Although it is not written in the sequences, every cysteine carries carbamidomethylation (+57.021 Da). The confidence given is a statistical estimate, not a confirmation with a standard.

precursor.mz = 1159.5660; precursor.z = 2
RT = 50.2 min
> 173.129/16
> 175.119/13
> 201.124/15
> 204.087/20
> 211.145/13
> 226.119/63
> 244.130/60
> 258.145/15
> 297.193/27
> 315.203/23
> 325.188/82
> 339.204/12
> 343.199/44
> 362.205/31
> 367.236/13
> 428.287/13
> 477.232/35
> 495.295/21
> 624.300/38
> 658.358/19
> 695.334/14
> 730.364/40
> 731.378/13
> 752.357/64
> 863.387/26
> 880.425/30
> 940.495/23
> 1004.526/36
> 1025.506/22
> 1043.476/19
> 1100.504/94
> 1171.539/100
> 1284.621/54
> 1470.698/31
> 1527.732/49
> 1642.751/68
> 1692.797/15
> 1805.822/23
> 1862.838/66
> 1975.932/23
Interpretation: AATVLGYN[Deamidated]GWLAGYQGAFDSQK
Match confidence: confident
Modifications: deamidation on N8
Chemical formula: C106H152N26O33
Intensity explained: 81%
Cleavages seen: 17 of 21
Measured neutral mass: 2317.117 Da
Residues whose order the peaks leave open: A1-T3, S20-K22
Ion assignments: y3 +SQK at 362.205, y4 +D at 477.232, y5 +F at 624.300, y6 +A at 695.334, y7 +G at 752.357, y8 +Q at 880.425, y9 +Y at 1043.476, y10 +G at 1100.504, y11 +A at 1171.539, y12 +L at 1284.621, y13 +W at 1470.698, y14 +G at 1527.732, y15 +N[Deamidated] at 1642.751, y16 +Y at 1805.822, y17 +G at 1862.838, y18 +L at 1975.932, b3 +AAT at 244.130, b4 +V at 343.199, y2-NH3 at 258.145, y8-NH3 at 863.387, b3-H2O at 226.119, b4-H2O at 325.188, b6-H2O at 495.295, b7-H2O at 658.358, a4 at 315.203, int TV-CO at 173.129, int TV at 201.124

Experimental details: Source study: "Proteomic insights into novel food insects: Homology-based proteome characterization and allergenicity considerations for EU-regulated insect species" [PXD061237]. Six edible insect species were profiled by nanoflow LC-MS/MS to build homology-based protein databases and detect allergens. The design compares species rather than treatments. Conditions of this sample: material: dried whole insect powder. For digestion, trypsin was used. For these measurements the instrument was Q Exactive HF.